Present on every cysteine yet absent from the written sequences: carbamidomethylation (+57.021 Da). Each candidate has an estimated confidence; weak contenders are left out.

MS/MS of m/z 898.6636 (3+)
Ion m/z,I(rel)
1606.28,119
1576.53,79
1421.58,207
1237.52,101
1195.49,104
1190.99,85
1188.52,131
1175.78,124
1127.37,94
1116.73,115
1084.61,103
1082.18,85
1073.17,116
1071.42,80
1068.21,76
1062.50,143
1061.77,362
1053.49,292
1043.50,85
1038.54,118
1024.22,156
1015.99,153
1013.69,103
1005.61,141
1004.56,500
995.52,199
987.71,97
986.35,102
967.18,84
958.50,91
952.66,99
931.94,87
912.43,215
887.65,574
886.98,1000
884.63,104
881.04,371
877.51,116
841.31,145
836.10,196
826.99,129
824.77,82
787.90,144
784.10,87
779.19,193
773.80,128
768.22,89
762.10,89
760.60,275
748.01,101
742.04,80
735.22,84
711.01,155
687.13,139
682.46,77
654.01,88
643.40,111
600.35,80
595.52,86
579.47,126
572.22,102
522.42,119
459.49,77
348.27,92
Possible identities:
* DLDDLDGM(+15.99)GPGGDFDDDGNNS(+79.97)QGSGK | likely, 80%
* DLDDLDGM(+15.99)GPGGDFDDDGNNSQGS(+79.97)GK | long shot, 20%
Positional isomers that this scan does not fully resolve.
Labelled peaks for the first candidate: 348.27 = y4 | 522.42 = y10^2+ | 572.22 = b5 | 643.40 = y6 | 687.13 = b6 | 711.01 = y13^2+ | 748.01 = y15-H3PO4^2+ | 768.22 = y14^2+ | 787.90 = y15-H2O^2+ | 912.43 = b18^2+ | 995.52 = y20-H2O^2+ | 1004.56 = y20^2+ | 1043.50 = y10 | 1061.77 = y21^2+ | 1175.78 = y23^2+ | 1421.58 = b14

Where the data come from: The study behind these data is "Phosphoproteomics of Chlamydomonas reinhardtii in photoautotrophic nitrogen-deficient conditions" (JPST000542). Sample conditions: organism: Chlamydomonas reinhardtii; material: cells; genotype: wild type; medium: photoautotrophic, nitrogen-deficient, air with 5% CO2. The peptides come from proteins digested with trypsin. The instrument used was LTQ Orbitrap. The fragment scans are low resolution (about ±0.5 m/z).